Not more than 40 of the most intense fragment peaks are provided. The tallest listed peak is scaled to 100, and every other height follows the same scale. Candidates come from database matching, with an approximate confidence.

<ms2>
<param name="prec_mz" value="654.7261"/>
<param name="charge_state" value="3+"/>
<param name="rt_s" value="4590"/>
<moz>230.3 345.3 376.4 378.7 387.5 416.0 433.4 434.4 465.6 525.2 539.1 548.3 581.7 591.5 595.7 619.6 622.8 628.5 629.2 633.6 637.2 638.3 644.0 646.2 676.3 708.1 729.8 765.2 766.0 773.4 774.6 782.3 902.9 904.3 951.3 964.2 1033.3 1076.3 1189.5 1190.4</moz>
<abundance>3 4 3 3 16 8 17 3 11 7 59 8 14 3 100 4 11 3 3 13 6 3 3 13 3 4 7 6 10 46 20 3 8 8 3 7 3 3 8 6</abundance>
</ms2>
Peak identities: y1 (376.4), y2 (433.4), y3 (548.3), y4 (676.3), y5 (773.4), y5^2+ (387.5), b3^2+ (416.0), b4^2+ (465.6), b5^2+ (539.1), b6 (1189.5), b6^2+ (595.7), b7^2+ (644.0), b8^2+ (708.1), y9-17^2+ or y9-18^2+ (622.8), y2 13C (434.4), b6 13C (1190.4)
Peptide: (+229.16)-NK(+229.16)EVFIPQDGK(+229.16)
Estimated confidence: secure
Mods: a TMT 6/10/11-plex tag on the N-terminus, a TMT 6/10/11-plex tag on K2 and a TMT 6/10/11-plex tag on K11; Bond coverage: 8 of 10; Source protein: Cysteine--tRNA ligase, cytoplasmic (CARS1, P49589); Protein positions: 38-48; Organism: Homo sapiens; Observed mass: 1961.156 Da

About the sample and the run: The biological source of the sample is Homo sapiens. Conditions of this sample: run type: fraction series; material: hiPSC-derived pancreatic endocrine cells and adult pancreatic islets (mixed in TMT pool); extract: basic pH reversed-phase peptide fraction. Proteolytic enzyme: trypsin. Tandem mass spectra were obtained on Orbitrap Fusion by means of CID fragmentation. Fragment masses are of low resolution, good to about 0.5 m/z.